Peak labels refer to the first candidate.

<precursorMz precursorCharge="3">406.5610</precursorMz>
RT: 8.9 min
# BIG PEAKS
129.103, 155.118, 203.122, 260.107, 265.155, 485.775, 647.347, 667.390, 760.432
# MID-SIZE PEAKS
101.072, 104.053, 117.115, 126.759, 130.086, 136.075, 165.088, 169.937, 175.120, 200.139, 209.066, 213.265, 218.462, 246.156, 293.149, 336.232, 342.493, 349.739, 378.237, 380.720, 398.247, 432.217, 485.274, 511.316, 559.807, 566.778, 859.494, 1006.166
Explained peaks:
ion	m/z
y1	175.120
y2	246.156
y4	432.217
y6	647.347
y7	760.432
y7++	380.720
y8	859.494
y10++	559.807
y9-H2O++	485.274
y9-NH3++	485.775
a2	203.122
imm Q	101.072
imm M	104.053
Possible sequences: {"VMQVISKGEAR": "high"}
Theoretical neutral mass: 1216.6598 Da; Error: +1.1 ppm; Share of listed intensity explained: 39%; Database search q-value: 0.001; Source protein: DUF948 domain-containing protein (CPZ25_016920, A0A4P9CDC9); Position in protein: 105-115; Observed mass: 1216.661 Da; Order taken from the database: M2-Q3, S6-K7, G8-E9

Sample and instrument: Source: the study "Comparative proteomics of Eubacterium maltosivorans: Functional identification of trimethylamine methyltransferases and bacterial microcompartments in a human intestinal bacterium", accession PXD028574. The sample under study is from Eubacterium maltosivorans. Conditions of this sample: material: cells; medium: basal medium with 2.5 g/L peptone and 2.5 g/L yeast extract; treatment: carnitine; dose: 20 mM; time: late exponential phase. The protein sample was treated with trypsin for digestion. Mass spectrometer: Orbitrap Exploris 480. Fragmentation method: HCD.